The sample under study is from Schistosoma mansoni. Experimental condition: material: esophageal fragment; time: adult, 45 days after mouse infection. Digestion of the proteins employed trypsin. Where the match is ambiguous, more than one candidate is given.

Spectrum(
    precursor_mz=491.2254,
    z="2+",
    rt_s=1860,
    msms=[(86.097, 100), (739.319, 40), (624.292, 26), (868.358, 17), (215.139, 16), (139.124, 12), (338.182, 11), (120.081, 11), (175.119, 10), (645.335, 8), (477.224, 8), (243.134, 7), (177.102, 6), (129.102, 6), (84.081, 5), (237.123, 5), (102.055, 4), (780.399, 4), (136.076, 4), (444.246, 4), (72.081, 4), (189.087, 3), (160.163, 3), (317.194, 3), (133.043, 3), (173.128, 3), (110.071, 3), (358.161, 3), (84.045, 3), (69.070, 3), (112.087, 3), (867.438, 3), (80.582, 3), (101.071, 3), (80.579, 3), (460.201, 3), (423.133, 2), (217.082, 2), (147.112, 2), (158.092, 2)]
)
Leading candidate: IEDFC[Carbamidomethyl]AAR
Probability: 99%
Competing matches: n/a
Chemical formula: C41H64N12O14S
Calculated monoisotopic mass: 980.4386 Da
Error: -2.4 ppm
Intensity explained: 72%
Cleavages seen: 6 of 7
Source protein: Putative programmed cell death 6-interacting protein (A0A3Q0KIV9)
Residues: 682-689
Measured neutral mass: 980.436 Da
Stretches of unproven order: none
Assigned peaks: {"immonium E-H2O": 84.045, "immonium L/I": 86.097, "immonium E": 102.055, "immonium R-NH3": 112.087, "immonium F": 120.081, "immonium C(cam)": 133.043, "y1-NH3": 158.092, "y1": 175.119, "a2": 215.139, "b2": 243.134, "y3": 317.194, "b3": 358.161, "internal-DFC[Carbamidomethyl]": 423.133, "y4-NH3": 460.201, "y4": 477.224, "y5": 624.292, "y6": 739.319, "y7": 868.358}